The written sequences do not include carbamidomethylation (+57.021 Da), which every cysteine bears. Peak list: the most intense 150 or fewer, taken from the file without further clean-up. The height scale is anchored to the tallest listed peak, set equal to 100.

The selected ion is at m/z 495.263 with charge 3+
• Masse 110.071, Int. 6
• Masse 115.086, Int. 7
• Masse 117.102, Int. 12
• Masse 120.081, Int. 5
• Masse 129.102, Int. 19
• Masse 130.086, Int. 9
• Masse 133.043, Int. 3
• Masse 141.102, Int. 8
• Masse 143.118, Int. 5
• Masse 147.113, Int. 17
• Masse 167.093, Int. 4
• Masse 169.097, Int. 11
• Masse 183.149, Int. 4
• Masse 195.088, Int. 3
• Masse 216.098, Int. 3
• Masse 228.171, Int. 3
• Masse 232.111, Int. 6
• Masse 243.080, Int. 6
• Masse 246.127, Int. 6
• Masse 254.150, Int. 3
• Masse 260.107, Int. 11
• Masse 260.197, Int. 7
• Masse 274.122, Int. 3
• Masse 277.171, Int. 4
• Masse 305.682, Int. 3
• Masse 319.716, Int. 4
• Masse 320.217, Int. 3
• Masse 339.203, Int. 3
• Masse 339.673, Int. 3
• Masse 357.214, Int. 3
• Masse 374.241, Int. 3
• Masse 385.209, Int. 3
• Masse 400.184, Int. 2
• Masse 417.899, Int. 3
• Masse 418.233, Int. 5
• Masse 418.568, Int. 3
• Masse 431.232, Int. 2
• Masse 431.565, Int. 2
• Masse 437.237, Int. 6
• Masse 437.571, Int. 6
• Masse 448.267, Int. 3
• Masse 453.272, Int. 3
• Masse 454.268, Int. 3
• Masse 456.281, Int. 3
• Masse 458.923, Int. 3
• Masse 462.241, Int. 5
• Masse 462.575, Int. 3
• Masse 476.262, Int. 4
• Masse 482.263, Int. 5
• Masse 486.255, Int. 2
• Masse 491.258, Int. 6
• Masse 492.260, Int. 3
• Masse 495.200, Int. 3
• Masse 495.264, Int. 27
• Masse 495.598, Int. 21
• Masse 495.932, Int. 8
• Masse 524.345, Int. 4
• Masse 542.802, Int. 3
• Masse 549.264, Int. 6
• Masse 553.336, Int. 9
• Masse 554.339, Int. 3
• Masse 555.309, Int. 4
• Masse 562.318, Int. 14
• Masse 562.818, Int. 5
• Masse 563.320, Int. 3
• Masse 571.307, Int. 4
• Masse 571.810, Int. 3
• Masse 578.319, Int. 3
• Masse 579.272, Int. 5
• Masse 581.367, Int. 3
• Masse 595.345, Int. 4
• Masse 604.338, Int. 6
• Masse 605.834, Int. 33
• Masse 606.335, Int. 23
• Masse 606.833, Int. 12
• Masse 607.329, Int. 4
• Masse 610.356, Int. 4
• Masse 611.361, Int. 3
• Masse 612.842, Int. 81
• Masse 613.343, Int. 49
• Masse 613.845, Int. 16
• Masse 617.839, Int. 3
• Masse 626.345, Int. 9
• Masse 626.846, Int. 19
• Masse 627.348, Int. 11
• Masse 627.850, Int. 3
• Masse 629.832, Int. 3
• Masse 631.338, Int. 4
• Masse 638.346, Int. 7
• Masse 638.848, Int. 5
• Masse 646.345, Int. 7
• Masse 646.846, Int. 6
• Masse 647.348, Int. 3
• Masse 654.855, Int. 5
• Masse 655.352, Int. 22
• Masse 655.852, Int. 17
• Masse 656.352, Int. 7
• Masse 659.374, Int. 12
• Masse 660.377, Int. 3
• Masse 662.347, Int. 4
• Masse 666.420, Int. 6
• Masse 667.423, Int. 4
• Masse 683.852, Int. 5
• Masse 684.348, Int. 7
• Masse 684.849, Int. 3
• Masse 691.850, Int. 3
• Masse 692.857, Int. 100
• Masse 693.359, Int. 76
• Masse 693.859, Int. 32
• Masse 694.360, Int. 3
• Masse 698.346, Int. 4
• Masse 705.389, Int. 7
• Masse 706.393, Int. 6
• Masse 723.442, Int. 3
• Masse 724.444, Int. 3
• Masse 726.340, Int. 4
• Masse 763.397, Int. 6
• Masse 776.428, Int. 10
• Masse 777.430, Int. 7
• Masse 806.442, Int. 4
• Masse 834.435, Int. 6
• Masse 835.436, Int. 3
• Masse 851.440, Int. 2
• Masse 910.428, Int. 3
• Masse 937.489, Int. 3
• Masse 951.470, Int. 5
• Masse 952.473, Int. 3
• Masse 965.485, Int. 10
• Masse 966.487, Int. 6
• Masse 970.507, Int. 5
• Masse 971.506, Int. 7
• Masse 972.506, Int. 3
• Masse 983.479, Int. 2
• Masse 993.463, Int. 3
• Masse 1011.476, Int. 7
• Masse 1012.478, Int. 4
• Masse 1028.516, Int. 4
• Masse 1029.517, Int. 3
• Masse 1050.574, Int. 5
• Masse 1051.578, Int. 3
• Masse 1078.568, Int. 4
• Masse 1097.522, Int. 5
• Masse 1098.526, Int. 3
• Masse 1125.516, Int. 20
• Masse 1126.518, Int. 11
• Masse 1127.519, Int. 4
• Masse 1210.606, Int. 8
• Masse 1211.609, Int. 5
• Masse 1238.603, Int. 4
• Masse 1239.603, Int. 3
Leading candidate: VCTFR[+14.0157]FPSTNIK
Chance of being right: 75%
Alternatives: none found
Precursor neutral mass: 1482.767 Da
Annotation:
120.081 imm(F)
129.102 y1-H2O
130.086 y1-NH3
133.043 imm(C(cam))
147.113 y1
232.111 a2
260.107 b2
260.197 y2
339.673 b5 2+
357.214 y3-NH3
374.241 y3
400.184 int. PSTN
462.241 y11 3+
462.575 y11 3+ isotope
495.264 p 3+
495.598 p 3+ isotope
495.932 p 3+ 2nd isotope
562.318 y5
563.320 y5 isotope
579.272 int. CTFR[+14.0157]
612.842 y10 2+
613.343 y10 2+ isotope
613.845 y10 2+ 2nd isotope
659.374 y6
660.377 y6 isotope
683.852 y11-H2O 2+
684.348 y11-NH3 2+
684.849 y11-NH3 2+ isotope
692.857 y11 2+
693.359 y11 2+ isotope
693.859 y11 2+ 2nd isotope
694.360 y11 2+ 3rd isotope
806.442 y7

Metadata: The analysed material came from Homo sapiens. Recorded for this sample: material: immunoprecipitated FOXK2 protein; extract: FOXK2 immunoprecipitation, S-Trap digest. Protein cleavage by trypsin. MS2 spectra: HCD, acquired on Orbitrap Fusion Lumos.